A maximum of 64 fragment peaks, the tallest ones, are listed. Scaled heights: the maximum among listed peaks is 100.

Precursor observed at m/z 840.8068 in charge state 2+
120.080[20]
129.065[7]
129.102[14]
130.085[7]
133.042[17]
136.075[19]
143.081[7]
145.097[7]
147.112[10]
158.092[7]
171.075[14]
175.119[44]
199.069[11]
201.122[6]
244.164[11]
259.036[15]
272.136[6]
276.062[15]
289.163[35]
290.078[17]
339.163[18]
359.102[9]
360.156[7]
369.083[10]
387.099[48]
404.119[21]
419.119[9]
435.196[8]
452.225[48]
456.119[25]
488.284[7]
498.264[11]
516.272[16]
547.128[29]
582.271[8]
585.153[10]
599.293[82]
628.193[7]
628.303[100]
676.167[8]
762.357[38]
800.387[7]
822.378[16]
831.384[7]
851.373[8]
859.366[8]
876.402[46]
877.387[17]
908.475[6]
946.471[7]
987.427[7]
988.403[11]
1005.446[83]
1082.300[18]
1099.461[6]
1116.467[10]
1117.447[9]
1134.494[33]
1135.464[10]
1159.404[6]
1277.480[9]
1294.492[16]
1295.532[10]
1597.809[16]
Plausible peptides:
1) C(cam)DQ(-nh3)C(cam)EENYFYNR 75%
2) something else 25%
Precursor neutral mass: 1679.599 Da
What each peak is:
120.080[20] immonium F
129.065[7] unknown
129.102[14] unknown
130.085[7] unknown
133.042[17] a1
136.075[19] immonium Y
143.081[7] unknown
145.097[7] unknown
147.112[10] unknown
158.092[7] y1-17
171.075[14] unknown
175.119[44] y1
199.069[11] unknown
201.122[6] unknown
244.164[11] unknown
259.036[15] unknown
272.136[6] y2-17
276.062[15] b2
289.163[35] y2
290.078[17] unknown
339.163[18] unknown
359.102[9] a3
360.156[7] unknown
369.083[10] b3-18
387.099[48] b3
404.119[21] unknown
419.119[9] unknown
435.196[8] y3-17
452.225[48] y3
456.119[25] unknown
488.284[7] unknown
498.264[11] unknown
516.272[16] unknown
547.128[29] b4
582.271[8] y4-17
585.153[10] unknown
599.293[82] y4
628.193[7] unknown
628.303[100] unknown
676.167[8] b5
762.357[38] y5
800.387[7] unknown
822.378[16] unknown
831.384[7] unknown
851.373[8] unknown
859.366[8] y6-17
876.402[46] y6
877.387[17] unknown
908.475[6] unknown
946.471[7] unknown
987.427[7] y7-18
988.403[11] y7-17
1005.446[83] y7
1082.300[18] b8
1099.461[6] unknown
1116.467[10] y8-18
1117.447[9] y8-17
1134.494[33] y8
1135.464[10] unknown
1159.404[6] unknown
1277.480[9] y9-17
1294.492[16] y9
1295.532[10] unknown
1597.809[16] unknown

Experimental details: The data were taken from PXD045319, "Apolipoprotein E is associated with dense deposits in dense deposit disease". Species of origin: Homo sapiens. Conditions of this sample: material: laser-microdissected glomeruli (FFPE kidney biopsy). The enzyme used for digestion was trypsin.